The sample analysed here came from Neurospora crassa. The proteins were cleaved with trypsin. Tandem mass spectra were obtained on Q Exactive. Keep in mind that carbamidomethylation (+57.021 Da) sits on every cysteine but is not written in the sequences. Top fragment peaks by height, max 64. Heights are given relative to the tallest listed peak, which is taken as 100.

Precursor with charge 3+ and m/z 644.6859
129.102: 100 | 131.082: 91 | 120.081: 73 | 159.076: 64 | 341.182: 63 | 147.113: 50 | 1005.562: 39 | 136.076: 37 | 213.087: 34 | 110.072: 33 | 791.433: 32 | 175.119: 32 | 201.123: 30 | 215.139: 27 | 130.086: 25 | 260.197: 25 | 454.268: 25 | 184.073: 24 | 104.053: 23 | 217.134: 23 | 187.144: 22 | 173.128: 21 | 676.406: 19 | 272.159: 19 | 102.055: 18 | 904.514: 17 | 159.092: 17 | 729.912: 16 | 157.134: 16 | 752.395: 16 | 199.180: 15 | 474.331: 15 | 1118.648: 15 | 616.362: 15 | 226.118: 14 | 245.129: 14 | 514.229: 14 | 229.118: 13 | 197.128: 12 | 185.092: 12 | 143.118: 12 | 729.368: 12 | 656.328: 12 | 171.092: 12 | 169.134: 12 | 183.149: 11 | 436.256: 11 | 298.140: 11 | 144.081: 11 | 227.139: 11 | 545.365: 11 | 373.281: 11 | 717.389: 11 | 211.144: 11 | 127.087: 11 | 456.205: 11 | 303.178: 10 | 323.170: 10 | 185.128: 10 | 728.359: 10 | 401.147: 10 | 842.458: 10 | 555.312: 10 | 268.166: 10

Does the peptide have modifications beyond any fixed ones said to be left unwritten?
The answer is no.

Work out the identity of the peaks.
147.11 (y1); 260.20 (y2); 373.28 (y3); 187.14 (y3²⁺); 474.33 (y4); 545.37 (y5); 676.41 (y6); 791.43 (y7); 904.51 (y8); 1005.56 (y9); 1118.65 (y10); 729.91 (y13²⁺); 159.08 (b2); 272.16 (b3); 129.10 (y1-H2O); 130.09 (y1-NH3); 341.18 (b4-H2O); 456.21 (b5-H2O); 131.08 (a2); 454.27 (internal PDKI); 555.31 (internal PDKIT); 104.05 (imm M)

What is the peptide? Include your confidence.
SALSDPDKITLDMATLIK
Probability: 99%

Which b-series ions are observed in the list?
b2 and b3.

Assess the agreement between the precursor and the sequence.
theoretical_mz=644.6835; error=+3.8 ppm.

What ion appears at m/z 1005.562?
You are looking at y9 at m/z 1005.562, which corresponds to the last 9 residues (TLDMATLIK), charge 1+.